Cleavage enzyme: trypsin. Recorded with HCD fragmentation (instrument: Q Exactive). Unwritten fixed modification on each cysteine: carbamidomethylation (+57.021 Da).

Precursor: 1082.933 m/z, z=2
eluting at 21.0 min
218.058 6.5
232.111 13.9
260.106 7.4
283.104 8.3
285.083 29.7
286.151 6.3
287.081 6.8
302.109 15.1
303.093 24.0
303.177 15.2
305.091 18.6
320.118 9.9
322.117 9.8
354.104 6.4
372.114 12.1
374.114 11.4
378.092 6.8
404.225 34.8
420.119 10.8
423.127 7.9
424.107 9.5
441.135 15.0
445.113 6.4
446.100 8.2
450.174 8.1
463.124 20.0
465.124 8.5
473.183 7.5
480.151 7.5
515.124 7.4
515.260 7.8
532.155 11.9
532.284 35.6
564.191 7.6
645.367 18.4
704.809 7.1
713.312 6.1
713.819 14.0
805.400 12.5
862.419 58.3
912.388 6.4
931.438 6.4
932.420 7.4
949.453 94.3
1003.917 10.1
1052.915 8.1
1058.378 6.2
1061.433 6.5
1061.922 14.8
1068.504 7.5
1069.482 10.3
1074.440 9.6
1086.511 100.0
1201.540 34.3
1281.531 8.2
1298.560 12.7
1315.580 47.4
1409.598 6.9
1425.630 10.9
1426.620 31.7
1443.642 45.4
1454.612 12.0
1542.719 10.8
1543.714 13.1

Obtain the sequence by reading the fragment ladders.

The precursor at m/z 1082.933 with charge 2+ has a neutral mass of 2163.851 Da.

y series, read from the C-terminus, starting from water plus a proton (19.018):
y2 303.177: +284.159 = perhaps Q + R (order unknown)
y3 404.225: +101.048 = T
y4 532.284: +128.059 = Q
y5 645.367: +113.083 = L/I
y6 805.400: +160.033 = C(+57.02)
y7 862.419: +57.019 = G
y8 949.453: +87.034 = S
y9 1086.511: +137.058 = H
y10 1201.540: +115.029 = D
y11 1315.580: +114.040 = N
y12 1443.642: +128.062 = Q
y13 1542.719: +99.077 = V
What remains between the final y ion and the whole peptide (MH+)? 622.14 = a gap (residues unknown)

b series, N-terminal residue first, counted from a proton (1.007):
b? 303.093: +302.086 = a gap (residues unknown)
b? 463.124: +160.031 = C(+57.02)

Given the precursor mass, the b ion at 463.124 and the y ion at 1542.719 break bonds that are 160.02 apart: C(+57.02)

Together the steps give <302.086>CCVQNDHSGCLQT<284.159>, with each open stretch written as its mass. Any L could be I.

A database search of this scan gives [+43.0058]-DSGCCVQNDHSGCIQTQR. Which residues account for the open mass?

[+43.0058]-DSG weighs 302.086, for the gap of 302.086.
QR weighs 284.160, for the gap of 284.159.
Whole peptide: calculated 2163.848 Da, measured 2163.851.

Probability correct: 85%
Ion assignments:
* 218.058 = internal GC
* 232.111 = internal CV-CO
* 260.106 = internal CV
* 285.083 = b3-H2O
* 286.151 = y2-NH3
* 287.081 = internal SGC-H2O
* 303.093 = b3
* 303.177 = y2
* 305.091 = internal SGC
* 378.092 = internal GCC
* 404.225 = y3
* 445.113 = b4-H2O
* 463.124 = b4
* 465.124 = internal SGCC
* 515.260 = y4-NH3
* 532.284 = y4
* 645.367 = y5
* 713.312 = y12-H2O++
* 805.400 = y6
* 862.419 = y7
* 931.438 = y8-H2O
* 932.420 = y8-NH3
* 949.453 = y8
* 1003.917 = y17++
* 1068.504 = y9-H2O
* 1069.482 = y9-NH3
* 1086.511 = y9
* 1201.540 = y10
* 1298.560 = y11-NH3
* 1315.580 = y11
* 1425.630 = y12-H2O
* 1426.620 = y12-NH3
* 1443.642 = y12
* 1542.719 = y13
* 1543.714 = y13 isotope